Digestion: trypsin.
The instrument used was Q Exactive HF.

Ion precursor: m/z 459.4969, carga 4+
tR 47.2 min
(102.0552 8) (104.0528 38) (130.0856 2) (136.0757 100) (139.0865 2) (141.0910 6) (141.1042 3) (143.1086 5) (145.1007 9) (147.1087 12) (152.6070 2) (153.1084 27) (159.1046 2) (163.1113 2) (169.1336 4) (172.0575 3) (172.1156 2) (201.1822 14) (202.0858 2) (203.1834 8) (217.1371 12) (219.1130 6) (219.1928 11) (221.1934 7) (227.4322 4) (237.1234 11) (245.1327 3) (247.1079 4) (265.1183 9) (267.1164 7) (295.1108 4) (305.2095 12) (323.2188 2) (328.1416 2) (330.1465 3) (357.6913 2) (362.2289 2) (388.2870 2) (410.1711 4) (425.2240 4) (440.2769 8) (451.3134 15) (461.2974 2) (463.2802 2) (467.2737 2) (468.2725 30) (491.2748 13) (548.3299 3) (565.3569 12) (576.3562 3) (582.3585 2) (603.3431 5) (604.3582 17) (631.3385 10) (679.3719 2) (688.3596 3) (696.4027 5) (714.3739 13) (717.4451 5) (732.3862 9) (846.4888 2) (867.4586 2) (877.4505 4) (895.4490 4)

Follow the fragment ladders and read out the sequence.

Precursor: m/z 459.4969; charge: 4+; neutral mass: 1833.958 Da.

Reading from the C-terminal end, the y series starts at water plus a proton (19.018):
y1 451.3134: +432.2956 = K(+304.21)
y2 565.3569: +114.0435 = N
y3 696.4027: +131.0458 = M
From the final y ion to the full peptide (MH+): 1138.56 = a gap (residues unknown)

The b ladder begins at 1.007 (a proton) and is read from the N-terminus:
b1 468.2725: +467.2652 = Y with the terminal +304.21
b2 631.3385: +163.0660 = Y
b3 732.3862: +101.0477 = T
b4 895.4490: +163.0628 = Y

Across the two ladders, b 895.4490 to the complement of y 696.4027: 244.12 = a gap that fits F + P, or L/I + M (order open)

Result: (itraq8)-YYTY<244.12>MNK(itraq8), incomplete where a mass is shown.

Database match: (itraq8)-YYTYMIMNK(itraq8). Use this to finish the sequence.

244.12 Da is MI, whose residues add up to 244.125.
Calculated mass 1833.962 Da; observed 1833.958 Da.

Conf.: 99%
What each peak is: 104.0528 Imm-M | 136.0757 Imm-Y | 217.1371 MI-CO internal | 237.1234 YT-CO internal | 245.1327 MI internal | 247.1079 YT-H2O internal | 265.1183 YT internal | 267.1164 YM-CO internal | 295.1108 YM internal | 305.2095 tag ion | 440.2769 a1 | 451.3134 y1 | 468.2725 b1 | 548.3299 y2-NH3 | 565.3569 y2 | 603.3431 a2 | 631.3385 b2 | 679.3719 y3-NH3 | 696.4027 y3 | 714.3739 b3-H2O | 732.3862 b3 | 867.4586 a4 | 877.4505 b4-H2O | 895.4490 b4